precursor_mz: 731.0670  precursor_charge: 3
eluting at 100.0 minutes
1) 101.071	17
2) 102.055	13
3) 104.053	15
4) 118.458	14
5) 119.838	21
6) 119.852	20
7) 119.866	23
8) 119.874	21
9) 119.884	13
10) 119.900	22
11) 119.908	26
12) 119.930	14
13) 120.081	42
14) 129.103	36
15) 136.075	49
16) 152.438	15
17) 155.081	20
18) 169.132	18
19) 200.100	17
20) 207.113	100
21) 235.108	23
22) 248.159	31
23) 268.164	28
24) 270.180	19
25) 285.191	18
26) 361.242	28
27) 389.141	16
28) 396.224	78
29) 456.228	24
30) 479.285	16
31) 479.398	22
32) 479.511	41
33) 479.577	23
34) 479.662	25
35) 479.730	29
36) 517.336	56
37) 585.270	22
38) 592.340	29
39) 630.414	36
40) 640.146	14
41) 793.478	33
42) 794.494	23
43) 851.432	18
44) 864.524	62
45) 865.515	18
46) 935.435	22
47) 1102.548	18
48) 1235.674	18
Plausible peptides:
* SFPGLQPVMQELAYIGVLTK, 90%
Mods: none
Formula: C102H163N23O28S
Calculated mass: 2190.1759 Da
Intensity explained: 57%
Protein: Zinc finger and BTB domain-containing protein 40 (ZBTB40, Q9NUA8)
Residues whose order the peaks leave open: S1-F2, P3-L12, G16-V17, T19-K20
Explained peaks:
Q immonium	101.071
E immonium	102.055
M immonium	104.053
F immonium	120.081
y1-18	129.103
Y immonium	136.075
a2	207.113
b2	235.108
y2	248.159
internal PGL	268.164
internal IGV	270.180
y3	361.242
internal PGLQ	396.224
internal QPVM	456.228
y5	517.336
internal PVMQE	585.270
internal PGLQPV	592.340
y6	630.414
y7	793.478
y8	864.524

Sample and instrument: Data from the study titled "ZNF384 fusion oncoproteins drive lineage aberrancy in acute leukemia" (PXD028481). The analysed material came from Homo sapiens. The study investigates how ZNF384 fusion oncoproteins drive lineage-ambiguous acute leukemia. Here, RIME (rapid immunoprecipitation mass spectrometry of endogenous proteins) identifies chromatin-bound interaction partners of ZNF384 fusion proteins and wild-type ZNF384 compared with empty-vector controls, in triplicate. Digestion was done with trypsin. MS/MS on Q Exactive, fragmentation by HCD.